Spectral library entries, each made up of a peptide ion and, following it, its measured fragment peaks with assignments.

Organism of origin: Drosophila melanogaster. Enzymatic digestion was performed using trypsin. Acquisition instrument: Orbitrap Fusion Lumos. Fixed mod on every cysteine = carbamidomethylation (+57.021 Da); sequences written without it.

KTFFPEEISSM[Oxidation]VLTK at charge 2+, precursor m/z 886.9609
212.14 39 b2-H2O
230.15 50 b2
248.16 47 y2
333.19 34
367.06 34
377.22 48 b3
396.19 35 internal TFF
461.29 59
496.28 73
506.27 50 b4-H2O
514.28 47
524.28 179 b4
569.25 43
625.32 81 y11++
737.35 79
781.39 91
854.96 570 p-CH4SO++
855.44 113
877.96 106 p-H2O++
894.48 77 y8
1152.57 65 y10
1158.60 69
1185.63 332 y11-CH4SO
1249.62 999 y11
1332.67 63
1396.71 175 y12
1397.69 104
1412.68 110 b12
1543.78 91 y13
Confidence: almost certain, 99%